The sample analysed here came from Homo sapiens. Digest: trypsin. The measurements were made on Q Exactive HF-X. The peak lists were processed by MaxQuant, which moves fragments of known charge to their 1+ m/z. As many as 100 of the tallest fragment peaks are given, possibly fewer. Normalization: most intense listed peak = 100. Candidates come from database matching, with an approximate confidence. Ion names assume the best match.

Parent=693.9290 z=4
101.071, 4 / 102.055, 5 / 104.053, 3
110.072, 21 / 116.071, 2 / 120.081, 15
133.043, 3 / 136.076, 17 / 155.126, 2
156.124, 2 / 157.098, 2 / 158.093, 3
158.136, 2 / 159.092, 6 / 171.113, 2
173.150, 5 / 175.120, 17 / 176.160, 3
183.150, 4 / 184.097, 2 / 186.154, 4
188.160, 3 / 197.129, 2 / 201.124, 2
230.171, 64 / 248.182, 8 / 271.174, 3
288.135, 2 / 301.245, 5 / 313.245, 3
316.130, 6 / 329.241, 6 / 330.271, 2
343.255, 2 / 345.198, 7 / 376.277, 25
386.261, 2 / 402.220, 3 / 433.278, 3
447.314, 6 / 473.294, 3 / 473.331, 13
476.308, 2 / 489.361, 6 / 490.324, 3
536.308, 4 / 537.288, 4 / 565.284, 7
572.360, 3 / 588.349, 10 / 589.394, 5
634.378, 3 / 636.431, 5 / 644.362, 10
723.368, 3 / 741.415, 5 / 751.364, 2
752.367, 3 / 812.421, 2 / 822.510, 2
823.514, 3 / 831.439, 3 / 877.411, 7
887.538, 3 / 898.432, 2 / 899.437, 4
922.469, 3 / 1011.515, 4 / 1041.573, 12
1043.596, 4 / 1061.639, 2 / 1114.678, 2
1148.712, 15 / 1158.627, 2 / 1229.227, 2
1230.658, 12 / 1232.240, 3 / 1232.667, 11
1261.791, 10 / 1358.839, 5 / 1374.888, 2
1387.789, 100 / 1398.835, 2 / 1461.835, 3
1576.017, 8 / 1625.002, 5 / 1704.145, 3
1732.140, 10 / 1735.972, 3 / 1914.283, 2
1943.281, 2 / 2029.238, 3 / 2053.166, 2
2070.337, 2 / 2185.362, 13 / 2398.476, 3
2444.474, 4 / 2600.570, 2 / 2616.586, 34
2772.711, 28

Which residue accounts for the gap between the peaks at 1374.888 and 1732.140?
A residue mass of 357.258, that of lysine (K) with a TMT 6/10/11-plex tag, matches the observed gap of 357.252.

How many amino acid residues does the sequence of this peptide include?
18 residues long.

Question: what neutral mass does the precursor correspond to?
Subtract 1.00728 from the m/z and multiply the result by 4: 2771.687 Da.

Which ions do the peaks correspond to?
230.17 tag ion, 2772.71 precursor, 175.12 y1, 120.08 imm(F), 1148.71 b6, 2185.36 b13, 1041.57 y9, 1261.79 b7, 1732.14 b9, 588.35 y5, 329.24 b1, 589.39 b3, 301.25 a1, 1625.00 y12, 2444.47 y17, 101.07 imm(Q), 831.44 y7, 2398.48 b15, 1704.15 a9, 158.09 y1-NH3, 1374.89 b8, 476.31 b2, 1398.84 y10, 2070.34 b12

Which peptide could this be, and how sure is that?
[+229.1629]-VFLSK[+229.1629]DLLK[+229.1629]PIQDVNSLR
Posterior probability: 0.99

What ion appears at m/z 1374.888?
At m/z 1374.888 the ion is b8, which denotes the first 8 residues (VFLSKDLL), charge 1+.